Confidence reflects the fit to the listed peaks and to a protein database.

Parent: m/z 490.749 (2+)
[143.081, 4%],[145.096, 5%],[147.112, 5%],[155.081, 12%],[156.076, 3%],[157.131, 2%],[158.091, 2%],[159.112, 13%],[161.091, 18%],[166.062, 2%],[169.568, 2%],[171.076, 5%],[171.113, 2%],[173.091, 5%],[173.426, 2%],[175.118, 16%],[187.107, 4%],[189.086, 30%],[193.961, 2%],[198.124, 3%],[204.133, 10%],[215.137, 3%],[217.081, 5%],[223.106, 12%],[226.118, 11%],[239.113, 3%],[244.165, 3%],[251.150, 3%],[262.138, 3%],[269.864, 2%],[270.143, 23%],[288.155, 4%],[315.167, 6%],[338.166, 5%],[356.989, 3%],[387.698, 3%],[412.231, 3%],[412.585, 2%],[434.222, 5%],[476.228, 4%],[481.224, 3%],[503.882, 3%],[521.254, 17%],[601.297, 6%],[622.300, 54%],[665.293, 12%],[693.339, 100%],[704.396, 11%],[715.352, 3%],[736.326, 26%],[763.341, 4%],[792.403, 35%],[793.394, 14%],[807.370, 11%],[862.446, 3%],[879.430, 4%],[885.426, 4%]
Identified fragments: 147.112: y1 +K, 204.133: y2 +G, 434.222: y4 +TE, 521.254: y5 +S, 622.300: y6 +T, 693.339: y7 +A, 792.403: y8 +V, 879.430: y9 +S, 189.086: b2 +TS, 288.155: b3 +V, 187.107: y2-NH3, 315.167: y3-H2O, 338.166: y7-H2O^2, 387.698: y8-H2O^2, 171.076: b2-H2O, 270.143: b3-H2O, 161.091: a2, 145.096: internal AT-CO, 155.081: internal AT-H2O, 171.113: internal VA, 173.091: internal AT
Candidate peptides: {"TSVATSTEGK": "high"}
Mods: none; Chemical formula: C39H69N11O18; Calculated mass: 979.4822 Da; Share of listed intensity explained: 63%; Backbone bonds with an ion: 8 of 9; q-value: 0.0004; From protein: Biorientation of chromosomes in cell division protein 1-like 1 (BOD1L1, Q8NFC6); Neutral mass: 979.483 Da; Order not fixed by the main ion series: T7-E8

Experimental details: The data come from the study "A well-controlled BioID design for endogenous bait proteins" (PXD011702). Material from Homo sapiens was analysed. Recorded for this sample: strain: HCT116; material: cells; treatment: doxorubicin and biotin; dose: doxorubicin 1 µM; biotin 50 µM; time: 24 h; medium: McCoy's 5A with dialyzed FBS; extract: streptavidin enrichment of biotinylated proteins. Enzyme used for proteolysis: trypsin. Spectrometer: Q Exactive. Where isotope peaks gave a fragment's charge, it was converted to its singly charged m/z.